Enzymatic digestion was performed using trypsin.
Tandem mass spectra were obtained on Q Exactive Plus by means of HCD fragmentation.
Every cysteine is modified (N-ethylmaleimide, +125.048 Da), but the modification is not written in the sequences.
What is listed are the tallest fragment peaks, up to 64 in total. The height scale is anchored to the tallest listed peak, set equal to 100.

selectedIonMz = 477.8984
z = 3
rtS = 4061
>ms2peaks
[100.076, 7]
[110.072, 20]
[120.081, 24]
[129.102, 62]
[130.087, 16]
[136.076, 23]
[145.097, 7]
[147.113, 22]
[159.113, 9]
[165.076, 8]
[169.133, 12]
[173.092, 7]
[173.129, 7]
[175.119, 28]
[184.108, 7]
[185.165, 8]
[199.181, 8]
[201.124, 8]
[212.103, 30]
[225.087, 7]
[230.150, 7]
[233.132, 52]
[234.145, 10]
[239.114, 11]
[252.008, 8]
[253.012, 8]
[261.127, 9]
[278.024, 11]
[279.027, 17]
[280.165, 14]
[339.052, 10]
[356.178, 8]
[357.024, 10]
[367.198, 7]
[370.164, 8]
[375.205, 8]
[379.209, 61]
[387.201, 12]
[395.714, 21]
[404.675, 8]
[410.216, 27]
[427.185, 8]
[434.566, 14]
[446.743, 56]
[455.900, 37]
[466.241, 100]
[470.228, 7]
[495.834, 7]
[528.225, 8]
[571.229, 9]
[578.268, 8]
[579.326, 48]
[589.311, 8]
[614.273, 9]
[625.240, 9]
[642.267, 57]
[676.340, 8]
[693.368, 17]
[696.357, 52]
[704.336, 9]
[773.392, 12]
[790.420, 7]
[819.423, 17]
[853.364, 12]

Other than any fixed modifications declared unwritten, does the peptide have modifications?
Reportable modification: yes; oxidation on M3.

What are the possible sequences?
ATM(+15.99)HANPNLSGFR
Certainty: 0.99

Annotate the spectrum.
  466.241 y4
  379.209 y3
  642.267 b6
  579.326 y5
  212.103 int NP
  175.119 y1
  120.081 Imm-F
  395.714 y7^2+
  110.072 Imm-H
  693.368 y6
  387.201 y7-NH3^2+
  773.392 y7-NH3
  853.364 b8
  625.240 b6-NH3
  614.273 a6
  427.185 b8^2+
  370.164 b7^2+
  201.124 int LS
  676.340 y6-NH3
  578.268 b6-CH4SO
  528.225 b5
  790.420 y7
  145.097 a2
  173.129 int LS-CO
  173.092 b2
  184.108 int NP-CO

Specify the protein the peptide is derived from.
IP14884p (Q058V7), residues 555 to 567.